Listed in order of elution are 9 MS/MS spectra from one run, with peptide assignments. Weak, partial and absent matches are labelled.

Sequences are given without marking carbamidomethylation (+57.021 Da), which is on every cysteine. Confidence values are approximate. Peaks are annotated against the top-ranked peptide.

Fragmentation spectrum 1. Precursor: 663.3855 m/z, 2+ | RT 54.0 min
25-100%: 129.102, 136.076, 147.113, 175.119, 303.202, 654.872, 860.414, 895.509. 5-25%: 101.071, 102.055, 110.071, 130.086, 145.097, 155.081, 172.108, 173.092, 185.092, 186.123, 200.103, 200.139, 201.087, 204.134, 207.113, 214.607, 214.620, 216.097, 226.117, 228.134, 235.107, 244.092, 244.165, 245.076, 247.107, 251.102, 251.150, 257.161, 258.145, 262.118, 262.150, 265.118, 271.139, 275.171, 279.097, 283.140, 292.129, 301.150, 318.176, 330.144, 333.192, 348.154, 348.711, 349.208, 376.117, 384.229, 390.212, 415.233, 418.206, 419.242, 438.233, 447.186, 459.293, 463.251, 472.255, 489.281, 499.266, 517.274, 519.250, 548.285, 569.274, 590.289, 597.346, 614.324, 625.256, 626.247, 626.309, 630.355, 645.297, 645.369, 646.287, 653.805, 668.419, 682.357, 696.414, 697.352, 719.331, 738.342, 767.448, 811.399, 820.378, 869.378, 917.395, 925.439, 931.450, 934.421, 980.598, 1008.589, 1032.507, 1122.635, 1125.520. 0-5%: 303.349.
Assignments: y(1)+ = 147.11, y(2)+ = 204.13, y(3)+ = 318.18, y(6)+ = 630.36, b(6)+ = 597.35, b(7)+ = 696.41, b(7)++ = 348.71, b(8)+ = 767.45, b(8)++ = 384.23, b(9)+ = 895.51, b(10)+ = 1008.59, b(11)+ = 1122.64, y(1)-H2O+ = 129.10, y(1)-NH3+ = 130.09, y(2)-H2O+ = 186.12, y(3)-NH3+ = 301.15, a(7)+ = 668.42, a(10)+ = 980.60, prec-NH3++ = 654.87, Imm-Q = 101.07
Possible identities:
#1 R[Methyl]AAGQVVAQINGK (60%)
#2 R[Methyl]AAGQVVAQLNGK (25%)
The sequence fits with Ile and with Leu.

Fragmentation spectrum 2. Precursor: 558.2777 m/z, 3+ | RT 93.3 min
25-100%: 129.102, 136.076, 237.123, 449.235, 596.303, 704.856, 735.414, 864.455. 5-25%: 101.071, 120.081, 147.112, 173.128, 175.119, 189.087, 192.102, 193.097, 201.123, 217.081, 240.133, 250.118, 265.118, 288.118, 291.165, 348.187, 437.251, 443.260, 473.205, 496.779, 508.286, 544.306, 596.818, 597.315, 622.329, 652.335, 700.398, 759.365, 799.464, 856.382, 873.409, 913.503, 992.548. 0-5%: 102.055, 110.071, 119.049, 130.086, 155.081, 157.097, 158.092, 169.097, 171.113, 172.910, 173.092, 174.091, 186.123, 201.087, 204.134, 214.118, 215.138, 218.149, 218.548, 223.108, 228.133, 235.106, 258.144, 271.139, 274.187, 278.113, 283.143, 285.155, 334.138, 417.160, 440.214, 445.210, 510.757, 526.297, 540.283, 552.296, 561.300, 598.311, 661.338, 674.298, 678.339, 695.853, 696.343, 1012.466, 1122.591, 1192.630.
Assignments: y(1)+ = 175.12, y(2)+ = 274.19, y(3)+ = 437.25, y(4)+ = 508.29, y(5)+ = 622.33, y(6)+ = 735.41, y(7)+ = 864.46, y(8)+ = 992.55, y(8)++ = 496.78, y(9)++ = 561.30, y(10)+ = 1192.63, y(10)++ = 596.82, y(11)++ = 661.34, y(12)++ = 704.86, b(2)+ = 265.12, y(1)-NH3+ = 158.09, y(9)-H2O++ = 552.30, y(11)-H2O++ = 652.34, y(12)-H2O++ = 695.85, y(12)-NH3++ = 696.34, b(3)-H2O+ = 334.14, a(2)+ = 237.12, int. Q[Deamidated]A-CO = 173.09, int. SQ[Deamidated]-CO = 189.09, int. Q[Deamidated]A = 201.09, int. SQ[Deamidated] = 217.08, int. LN = 228.13, int. AY = 235.11, int. EK-H2O = 240.13, int. EK = 258.14, int. SQ[Deamidated]A = 288.12, int. SQ[Deamidated]AE = 417.16, Imm-E = 102.06, Imm-Y = 136.08, y(10)++ 13C = 597.32
Possible identities:
#1 TYSQ[Deamidated]AEKELNAYVR (90%)
PTMs: deamidation on Q4

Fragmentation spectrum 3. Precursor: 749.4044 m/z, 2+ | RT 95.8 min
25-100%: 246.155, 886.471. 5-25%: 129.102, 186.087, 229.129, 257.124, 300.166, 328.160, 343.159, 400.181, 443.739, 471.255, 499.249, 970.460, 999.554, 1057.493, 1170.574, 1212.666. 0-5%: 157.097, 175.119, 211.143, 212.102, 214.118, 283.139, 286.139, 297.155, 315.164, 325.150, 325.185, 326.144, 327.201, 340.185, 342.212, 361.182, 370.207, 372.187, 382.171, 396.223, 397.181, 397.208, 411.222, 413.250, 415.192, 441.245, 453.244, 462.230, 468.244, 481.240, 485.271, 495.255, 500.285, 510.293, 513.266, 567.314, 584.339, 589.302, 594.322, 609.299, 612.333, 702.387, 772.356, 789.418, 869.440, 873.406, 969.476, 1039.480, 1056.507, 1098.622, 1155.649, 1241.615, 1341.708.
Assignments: y(2)+ = 246.16, y(5)+ = 589.30, y(6)+ = 702.39, y(7)+ = 789.42, y(8)+ = 886.47, y(8)++ = 443.74, y(9)+ = 999.55, y(9)++ = 500.29, y(10)+ = 1098.62, y(11)+ = 1155.65, y(12)+ = 1212.67, y(13)+ = 1341.71, b(2)+ = 157.10, b(3)+ = 286.14, b(4)+ = 343.16, b(5)+ = 400.18, b(6)+ = 499.25, b(7)+ = 612.33, y(2)-NH3+ = 229.13, y(8)-NH3+ = 869.44, b(4)-H2O+ = 325.15, b(5)-H2O+ = 382.17, b(6)-H2O+ = 481.24, b(7)-H2O+ = 594.32, a(2)+ = 129.10, a(4)+ = 315.16, a(5)+ = 372.19, a(6)+ = 471.26, a(7)+ = 584.34, int. IP = 211.14, int. GGV = 214.12, int. QQ = 257.12, int. GGVI = 327.20, int. LQQ = 370.21
Possible identities:
#1 GVEGGVIPSLQQSGR[Methyl] (65%)

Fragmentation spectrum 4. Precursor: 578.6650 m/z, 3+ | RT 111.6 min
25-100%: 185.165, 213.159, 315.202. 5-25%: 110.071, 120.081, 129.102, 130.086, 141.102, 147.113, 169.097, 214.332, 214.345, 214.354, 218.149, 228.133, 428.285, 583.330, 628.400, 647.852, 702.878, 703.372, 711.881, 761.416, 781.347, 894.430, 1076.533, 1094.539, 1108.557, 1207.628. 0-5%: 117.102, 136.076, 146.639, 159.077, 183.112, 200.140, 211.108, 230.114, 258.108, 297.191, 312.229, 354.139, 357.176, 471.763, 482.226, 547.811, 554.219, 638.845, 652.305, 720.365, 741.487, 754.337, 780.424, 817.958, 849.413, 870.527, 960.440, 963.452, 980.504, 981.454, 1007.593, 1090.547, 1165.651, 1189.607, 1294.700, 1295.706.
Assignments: none made
Possible identities: unknown

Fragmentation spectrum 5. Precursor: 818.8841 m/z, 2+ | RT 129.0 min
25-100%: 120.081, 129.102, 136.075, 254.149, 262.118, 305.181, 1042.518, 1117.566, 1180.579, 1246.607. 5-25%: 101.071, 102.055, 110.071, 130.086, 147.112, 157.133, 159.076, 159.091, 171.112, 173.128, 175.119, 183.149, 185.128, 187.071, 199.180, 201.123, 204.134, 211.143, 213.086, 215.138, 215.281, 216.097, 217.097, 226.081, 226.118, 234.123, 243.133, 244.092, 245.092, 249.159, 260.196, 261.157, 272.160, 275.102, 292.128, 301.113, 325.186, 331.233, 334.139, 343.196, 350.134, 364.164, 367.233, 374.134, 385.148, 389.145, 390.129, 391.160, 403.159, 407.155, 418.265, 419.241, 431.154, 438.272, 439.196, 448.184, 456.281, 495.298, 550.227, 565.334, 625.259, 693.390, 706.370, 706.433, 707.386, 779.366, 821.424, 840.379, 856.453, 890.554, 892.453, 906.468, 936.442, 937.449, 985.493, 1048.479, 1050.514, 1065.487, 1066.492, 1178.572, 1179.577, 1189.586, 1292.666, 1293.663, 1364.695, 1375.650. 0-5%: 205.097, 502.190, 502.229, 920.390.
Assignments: none made
Possible identities: no peptide assigned

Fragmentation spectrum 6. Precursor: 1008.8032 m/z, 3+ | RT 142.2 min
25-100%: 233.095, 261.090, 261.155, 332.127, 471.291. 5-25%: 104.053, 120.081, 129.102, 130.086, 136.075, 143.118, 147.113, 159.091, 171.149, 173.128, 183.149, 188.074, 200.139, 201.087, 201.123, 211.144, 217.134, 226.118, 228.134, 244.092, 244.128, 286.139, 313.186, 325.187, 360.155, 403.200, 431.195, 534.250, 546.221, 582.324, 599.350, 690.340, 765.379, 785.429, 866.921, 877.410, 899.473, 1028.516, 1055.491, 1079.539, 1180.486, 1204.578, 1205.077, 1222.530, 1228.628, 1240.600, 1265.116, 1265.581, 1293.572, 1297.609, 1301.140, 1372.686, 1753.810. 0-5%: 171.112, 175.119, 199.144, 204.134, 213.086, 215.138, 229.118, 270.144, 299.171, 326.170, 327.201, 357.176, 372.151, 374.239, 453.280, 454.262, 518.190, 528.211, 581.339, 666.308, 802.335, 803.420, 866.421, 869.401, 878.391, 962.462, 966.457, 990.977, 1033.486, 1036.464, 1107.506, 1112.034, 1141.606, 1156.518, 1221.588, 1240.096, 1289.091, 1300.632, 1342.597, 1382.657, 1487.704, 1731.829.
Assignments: none made
Possible identities: not identified

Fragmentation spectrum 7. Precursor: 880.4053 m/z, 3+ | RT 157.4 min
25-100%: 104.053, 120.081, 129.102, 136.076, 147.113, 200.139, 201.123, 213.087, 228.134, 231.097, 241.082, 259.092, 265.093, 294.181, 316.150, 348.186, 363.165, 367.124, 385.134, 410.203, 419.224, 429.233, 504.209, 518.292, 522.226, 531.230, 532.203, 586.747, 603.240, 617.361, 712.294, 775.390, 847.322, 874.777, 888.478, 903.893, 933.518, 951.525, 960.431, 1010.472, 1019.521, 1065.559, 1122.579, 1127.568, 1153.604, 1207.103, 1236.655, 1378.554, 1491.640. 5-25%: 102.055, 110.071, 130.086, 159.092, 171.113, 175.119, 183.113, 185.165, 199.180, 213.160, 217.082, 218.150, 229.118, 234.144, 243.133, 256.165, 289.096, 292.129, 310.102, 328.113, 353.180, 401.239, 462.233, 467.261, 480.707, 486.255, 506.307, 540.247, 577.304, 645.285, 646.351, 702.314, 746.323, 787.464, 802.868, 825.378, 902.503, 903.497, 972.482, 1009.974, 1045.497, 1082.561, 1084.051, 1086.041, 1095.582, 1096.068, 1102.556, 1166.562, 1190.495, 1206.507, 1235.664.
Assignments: y(1)+ = 147.11, y(2)+ = 294.18, y(4)+ = 540.25, y(6)+ = 712.29, y(7)+ = 825.38, y(10)+ = 1206.51, y(12)+ = 1378.55, y(13)+ = 1491.64, y(13)++ = 746.32, y(14)++ = 802.87, y(16)++ = 903.89, y(17)++ = 960.43, y(18)++ = 1009.97, y(19)++ = 1045.50, b(2)+ = 259.09, y(1)-H2O+ = 129.10, y(1)-NH3+ = 130.09, b(2)-H2O+ = 241.08, b(3)-H2O+ = 328.11, b(4)-H2O+ = 385.13, b(5)-H2O+ = 532.20, b(6)-H2O+ = 603.24, b(7)-H2O+ = 702.31, a(1)+ = 102.06, a(2)+ = 231.10, int. SGF = 292.13, int. LSD = 316.15, int. SGFA = 363.17, int. LSDI = 429.23, Imm-M = 104.05, Imm-H = 110.07, Imm-F = 120.08, y(18)++ 13C = 1010.47
Possible identities:
#1 EESGFAVLSDILGDEDHLGDMDFK (90%)
PTMs: none
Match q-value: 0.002

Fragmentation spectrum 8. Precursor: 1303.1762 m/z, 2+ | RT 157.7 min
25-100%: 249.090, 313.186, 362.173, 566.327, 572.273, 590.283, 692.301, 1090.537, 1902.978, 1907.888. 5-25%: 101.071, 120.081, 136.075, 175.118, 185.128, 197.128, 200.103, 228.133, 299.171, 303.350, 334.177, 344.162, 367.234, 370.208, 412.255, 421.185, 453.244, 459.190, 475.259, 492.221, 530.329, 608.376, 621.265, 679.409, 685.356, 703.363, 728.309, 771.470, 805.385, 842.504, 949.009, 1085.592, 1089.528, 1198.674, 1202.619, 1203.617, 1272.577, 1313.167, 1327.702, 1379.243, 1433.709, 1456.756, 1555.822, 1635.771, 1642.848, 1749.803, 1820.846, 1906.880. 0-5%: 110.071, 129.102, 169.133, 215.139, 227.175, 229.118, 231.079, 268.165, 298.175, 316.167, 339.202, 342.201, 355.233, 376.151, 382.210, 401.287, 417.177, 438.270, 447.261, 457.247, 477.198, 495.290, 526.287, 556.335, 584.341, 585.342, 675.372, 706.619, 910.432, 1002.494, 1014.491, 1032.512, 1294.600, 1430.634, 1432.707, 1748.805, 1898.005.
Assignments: y(1)+ = 175.12, y(3)+ = 401.29, y(4)+ = 530.33, y(6)+ = 771.47, y(7)+ = 842.50, y(9)+ = 1085.59, y(10)+ = 1198.67, y(11)+ = 1327.70, y(12)+ = 1456.76, y(13)+ = 1555.82, y(14)+ = 1642.85, y(16)+ = 1902.98, b(2)+ = 249.09, b(3)+ = 362.17, b(4)+ = 475.26, b(5)+ = 590.28, b(6)+ = 703.36, b(2)-H2O+ = 231.08, b(3)-CH4SO+ = 298.18, b(3)-H2O+ = 344.16, b(4)-H2O+ = 457.25, b(5)-CH4SO+ = 526.29, b(5)-H2O+ = 572.27, b(6)-H2O+ = 685.36, b(9)-H2O+ = 1032.51, a(3)+ = 334.18, a(4)+ = 447.26, a(6)+ = 675.37, int. TL-H2O = 197.13, int. AQ = 200.10, int. TL = 215.14, int. LI = 227.18, int. LN = 228.13, int. ID = 229.12, int. AQL = 313.19, int. LID = 342.20, Imm-Q = 101.07, Imm-Y = 136.08
Possible identities:
#1 M[Oxidation]TLIDIPYSVEELNT[Formyl]AQLELIR (90%)
PTMs: oxidation on M1 and formylation on T15
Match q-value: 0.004

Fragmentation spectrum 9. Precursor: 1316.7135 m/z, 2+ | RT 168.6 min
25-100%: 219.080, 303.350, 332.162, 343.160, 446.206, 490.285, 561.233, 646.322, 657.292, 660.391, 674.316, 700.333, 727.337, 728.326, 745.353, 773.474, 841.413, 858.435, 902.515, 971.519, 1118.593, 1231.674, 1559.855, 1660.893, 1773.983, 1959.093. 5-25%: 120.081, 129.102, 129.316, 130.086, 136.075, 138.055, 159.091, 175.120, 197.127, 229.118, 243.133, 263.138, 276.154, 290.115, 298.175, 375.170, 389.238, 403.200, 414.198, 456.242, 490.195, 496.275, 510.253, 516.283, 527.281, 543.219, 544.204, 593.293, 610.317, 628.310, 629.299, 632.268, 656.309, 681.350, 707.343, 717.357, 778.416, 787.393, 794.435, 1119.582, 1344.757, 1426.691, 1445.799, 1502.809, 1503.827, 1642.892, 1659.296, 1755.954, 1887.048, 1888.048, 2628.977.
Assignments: y(2)+ = 276.15, y(3)+ = 389.24, y(4)+ = 490.29, y(6)+ = 660.39, y(7)+ = 773.47, y(8)+ = 902.52, y(10)+ = 1118.59, y(11)+ = 1231.67, y(12)+ = 1344.76, y(13)+ = 1445.80, y(1)-H2O+ = 129.10, y(1)-NH3+ = 130.09
Possible identities:
#1 AMLN[Deamidated]DIAILTGATLITDELGLTLEK at M+2 (85%)
PTMs: deamidation on N4

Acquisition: Recorded for this sample: organism: microbial mat metagenome (Epsilon- and Gammaproteobacteria); material: filamentous microbial biofilm; setting: shallow-water marine gas vent, about 3 m depth; extract: total protein, Laemmli buffer and urea, in-gel trypsin digest; method: label-free nanoLC-MS/MS, C18, Q Exactive HF, data-dependent acquisition. Digestion: trypsin.